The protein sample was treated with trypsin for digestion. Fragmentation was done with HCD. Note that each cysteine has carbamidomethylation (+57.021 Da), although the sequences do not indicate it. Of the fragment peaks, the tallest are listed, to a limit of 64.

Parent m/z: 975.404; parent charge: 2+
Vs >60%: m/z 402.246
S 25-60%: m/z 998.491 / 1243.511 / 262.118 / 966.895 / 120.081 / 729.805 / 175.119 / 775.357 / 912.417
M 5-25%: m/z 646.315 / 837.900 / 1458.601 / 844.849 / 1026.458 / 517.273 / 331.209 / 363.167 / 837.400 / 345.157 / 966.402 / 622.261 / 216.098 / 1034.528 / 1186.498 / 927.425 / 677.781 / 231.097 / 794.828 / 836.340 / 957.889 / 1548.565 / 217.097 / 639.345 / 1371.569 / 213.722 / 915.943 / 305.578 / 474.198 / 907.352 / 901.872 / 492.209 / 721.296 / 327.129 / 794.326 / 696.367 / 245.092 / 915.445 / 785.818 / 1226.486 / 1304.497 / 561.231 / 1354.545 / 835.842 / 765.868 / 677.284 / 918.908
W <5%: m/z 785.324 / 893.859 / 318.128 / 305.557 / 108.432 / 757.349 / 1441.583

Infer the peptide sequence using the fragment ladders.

The precursor has m/z 975.404 and charge 2+, which gives a neutral mass of 1948.793 Da.

y-ion series, C-terminus onward, starting at 19.018 (water plus a proton):
y1 175.119: +156.101 = R
y? 331.209: +156.090 = a gap consistent with R, or G + V
y? 402.246: +71.037 = A
y? 517.273: +115.027 = D
y? 646.315: +129.042 = E
y? 775.357: +129.042 = E
y? 912.417: +137.060 = H
y? 1026.458: +114.041 = N
y? 1186.498: +160.040 = C(+57.02)
y? 1243.511: +57.013 = G
y? 1371.569: +128.058 = Q
y? 1458.601: +87.032 = S
Taking the last y ion from MH+ leaves 491.20 = a gap, left open

For the b series, read from the N-terminus and start from a proton (1.007):
b2 262.118: +261.111 = a gap consistent with F + N
b3 363.167: +101.049 = T
b4 492.209: +129.042 = E
b? 1304.497: +812.288 = a gap, left open
b? 1548.565: +244.068 = a gap consistent with D + E

These singly charged ions give only part of the sequence: <gap 261.111>TESQGCNHEEDA<gap 156.090>R.

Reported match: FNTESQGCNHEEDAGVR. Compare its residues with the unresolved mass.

261.111: FN, 261.111 by calculation
156.090: GV, 156.090 by calculation
Its calculated mass is 1948.797 Da, and the precursor gives 1948.793.

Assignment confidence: 0.99
Peak labels: {"Imm-F": 120.08, "y_1": 175.12, "internal NT": 216.10, "internal TE": 231.10, "b_2-17": 245.09, "b_2": 262.12, "internal TES": 318.13, "y_3": 331.21, "b_3-18": 345.16, "b_3": 363.17, "y_4": 402.25, "b_4-18": 474.20, "b_4": 492.21, "y_5": 517.27, "b_5-18": 561.23, "y_11^2": 622.26, "y_6": 646.32, "y_12-18^2": 677.28, "y_12-17^2": 677.78, "y_13-17^2": 721.30, "y_13^2": 729.81, "y_7-18": 757.35, "y_7": 775.36, "y_14-18^2": 785.32, "y_14-17^2": 785.82, "y_14^2": 794.33, "y_14^2 M+1": 794.83, "y_15-18^2": 835.84, "y_15-17^2": 836.34, "y_15^2": 844.85, "y_16^2": 901.87, "y_8": 912.42, "precursor-18^2": 966.40, "precursor-17^2": 966.90, "y_9": 1026.46, "y_10": 1186.50, "y_11-17": 1226.49, "y_11": 1243.51, "b_11": 1304.50, "y_12-17": 1354.55, "y_12": 1371.57, "y_13-17": 1441.58, "y_13": 1458.60, "b_13": 1548.57}